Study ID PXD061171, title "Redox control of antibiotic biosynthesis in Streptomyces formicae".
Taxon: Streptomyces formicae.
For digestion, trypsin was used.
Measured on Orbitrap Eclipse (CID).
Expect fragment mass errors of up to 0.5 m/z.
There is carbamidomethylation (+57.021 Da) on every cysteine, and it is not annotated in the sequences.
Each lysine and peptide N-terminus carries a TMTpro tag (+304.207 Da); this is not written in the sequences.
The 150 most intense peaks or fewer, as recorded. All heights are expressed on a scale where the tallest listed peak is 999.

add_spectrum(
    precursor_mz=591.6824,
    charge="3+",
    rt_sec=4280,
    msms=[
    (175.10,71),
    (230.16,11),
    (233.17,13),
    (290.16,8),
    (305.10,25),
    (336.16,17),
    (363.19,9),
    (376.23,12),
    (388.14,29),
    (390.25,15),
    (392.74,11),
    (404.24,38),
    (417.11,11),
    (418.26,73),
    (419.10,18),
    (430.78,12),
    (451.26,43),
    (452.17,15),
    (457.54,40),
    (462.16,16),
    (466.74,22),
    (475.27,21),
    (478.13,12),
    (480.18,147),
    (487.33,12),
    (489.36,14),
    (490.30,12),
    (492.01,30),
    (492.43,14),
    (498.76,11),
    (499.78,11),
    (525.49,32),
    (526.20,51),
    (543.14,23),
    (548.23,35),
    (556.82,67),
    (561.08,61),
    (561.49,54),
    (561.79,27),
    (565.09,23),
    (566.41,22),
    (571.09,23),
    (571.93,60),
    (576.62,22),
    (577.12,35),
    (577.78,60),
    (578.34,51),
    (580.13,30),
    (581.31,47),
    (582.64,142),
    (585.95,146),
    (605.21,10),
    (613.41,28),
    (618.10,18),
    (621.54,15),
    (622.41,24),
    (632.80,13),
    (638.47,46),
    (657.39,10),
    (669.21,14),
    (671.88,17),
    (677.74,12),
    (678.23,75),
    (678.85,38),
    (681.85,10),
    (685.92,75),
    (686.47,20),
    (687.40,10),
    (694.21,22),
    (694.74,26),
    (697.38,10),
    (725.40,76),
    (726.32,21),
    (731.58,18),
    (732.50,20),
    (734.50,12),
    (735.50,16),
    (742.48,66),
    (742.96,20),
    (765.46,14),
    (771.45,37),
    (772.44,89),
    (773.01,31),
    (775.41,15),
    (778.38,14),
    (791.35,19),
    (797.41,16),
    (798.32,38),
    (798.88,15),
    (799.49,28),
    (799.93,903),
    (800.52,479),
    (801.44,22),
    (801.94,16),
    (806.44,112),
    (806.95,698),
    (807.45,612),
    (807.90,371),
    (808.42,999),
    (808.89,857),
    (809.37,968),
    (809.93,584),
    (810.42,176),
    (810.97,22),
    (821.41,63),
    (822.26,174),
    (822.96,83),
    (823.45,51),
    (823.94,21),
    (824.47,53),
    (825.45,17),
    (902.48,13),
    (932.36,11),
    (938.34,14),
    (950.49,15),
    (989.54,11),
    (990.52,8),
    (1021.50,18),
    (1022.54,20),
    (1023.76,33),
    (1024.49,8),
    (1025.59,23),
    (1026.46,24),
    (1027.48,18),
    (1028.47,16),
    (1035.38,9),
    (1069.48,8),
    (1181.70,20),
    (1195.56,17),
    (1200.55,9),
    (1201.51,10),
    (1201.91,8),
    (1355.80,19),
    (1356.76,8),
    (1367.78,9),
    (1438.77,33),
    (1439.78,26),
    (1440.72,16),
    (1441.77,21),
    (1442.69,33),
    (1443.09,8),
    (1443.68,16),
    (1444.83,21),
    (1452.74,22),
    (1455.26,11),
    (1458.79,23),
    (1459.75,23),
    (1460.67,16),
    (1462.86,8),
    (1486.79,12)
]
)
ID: ICFVNKLDR [good]
Mass error: -0.6 ppm
Share of listed intensity explained: 15%
Protein: Elongation factor G (fusA, A0ABY3WDV1)
Organism: Streptomyces formicae
Observed mass: 1772.025 Da
Peak labels:
b(8)++: 799.93
p-H2O+++: 585.95
b(4)-H2O: 806.44
b(3): 725.40
b(6)++: 685.92
y(1): 175.10
b(7)++: 742.48
b(4): 824.47
b(2): 578.34
b(3) isotope: 726.32
y(5)++: 475.27
b(4) isotope: 825.45